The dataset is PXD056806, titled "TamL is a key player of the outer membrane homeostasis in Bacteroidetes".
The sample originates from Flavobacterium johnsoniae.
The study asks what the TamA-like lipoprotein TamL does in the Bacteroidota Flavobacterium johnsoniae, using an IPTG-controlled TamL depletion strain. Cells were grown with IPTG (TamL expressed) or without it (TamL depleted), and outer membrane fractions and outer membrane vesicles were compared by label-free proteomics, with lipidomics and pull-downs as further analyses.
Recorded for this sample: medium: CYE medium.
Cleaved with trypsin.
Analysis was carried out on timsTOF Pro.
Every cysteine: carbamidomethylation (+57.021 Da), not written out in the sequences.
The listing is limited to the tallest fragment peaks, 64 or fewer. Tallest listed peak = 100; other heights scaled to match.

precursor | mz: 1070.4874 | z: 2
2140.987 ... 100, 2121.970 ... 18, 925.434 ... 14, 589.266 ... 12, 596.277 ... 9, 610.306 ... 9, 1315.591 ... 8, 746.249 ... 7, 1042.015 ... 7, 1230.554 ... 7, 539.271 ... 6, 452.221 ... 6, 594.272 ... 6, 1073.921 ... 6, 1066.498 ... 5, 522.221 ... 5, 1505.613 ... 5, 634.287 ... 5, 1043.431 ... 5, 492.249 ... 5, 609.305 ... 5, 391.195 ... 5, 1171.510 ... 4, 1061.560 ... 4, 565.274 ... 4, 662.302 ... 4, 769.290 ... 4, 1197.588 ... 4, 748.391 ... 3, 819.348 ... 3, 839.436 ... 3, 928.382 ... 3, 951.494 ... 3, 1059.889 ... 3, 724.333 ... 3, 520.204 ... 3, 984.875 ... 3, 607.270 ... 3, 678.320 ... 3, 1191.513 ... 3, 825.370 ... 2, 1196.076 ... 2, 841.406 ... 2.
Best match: SGFVTDAFSYNNLGAGSNYR (confidence 90%)
PTMs: none; Theoretical neutral mass: 2138.9657 Da; Error: -2.6 ppm; Matched intensity: 20%; Cleavages seen: 8 of 19; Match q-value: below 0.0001; Measured neutral mass: 2138.960 Da
Assignments:
y3	452.221
y5	596.277
y7	724.333
y12	1315.591
b4	391.195
b5	492.249
b6	607.270
b7	678.320
b8	825.370
y4-17	522.221
b6-18	589.266
b11-18	1171.510